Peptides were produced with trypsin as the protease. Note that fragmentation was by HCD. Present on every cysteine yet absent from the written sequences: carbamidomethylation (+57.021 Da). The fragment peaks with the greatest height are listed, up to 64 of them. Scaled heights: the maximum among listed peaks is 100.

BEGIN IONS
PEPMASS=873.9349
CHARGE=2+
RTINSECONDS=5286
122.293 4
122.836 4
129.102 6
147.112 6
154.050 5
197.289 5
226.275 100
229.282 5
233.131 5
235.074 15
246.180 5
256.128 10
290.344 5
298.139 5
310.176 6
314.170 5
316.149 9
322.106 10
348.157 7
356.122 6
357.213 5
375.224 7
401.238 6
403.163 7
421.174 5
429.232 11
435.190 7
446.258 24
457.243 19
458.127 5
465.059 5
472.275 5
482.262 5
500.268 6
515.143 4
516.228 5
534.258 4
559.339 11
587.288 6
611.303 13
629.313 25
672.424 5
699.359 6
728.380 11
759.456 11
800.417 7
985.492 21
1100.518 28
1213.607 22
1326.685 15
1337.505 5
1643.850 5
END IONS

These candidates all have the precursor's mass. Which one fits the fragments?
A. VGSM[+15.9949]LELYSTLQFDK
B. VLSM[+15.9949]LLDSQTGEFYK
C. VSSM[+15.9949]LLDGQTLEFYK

Answer C: VSSM[+15.9949]LLDGQTLEFYK. Totals of matched b and y ions: 1 for A, 3 for B and 10 for C.

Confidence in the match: 99%
Peak labels: y(1)-H2O (129.102); y(1) (147.112); b(3)-H2O (256.128); y(2) (310.176); int. SSM[+15.9949] (322.106); int. SM[+15.9949]L (348.157); b(4)-H2O (403.163); b(4) (421.174); int. SSM[+15.9949]L (435.190); y(3) (457.243); b(5) (534.258); y(6) (800.417); y(8) (985.492); y(9) (1100.518); y(10) (1213.607); y(11) (1326.685)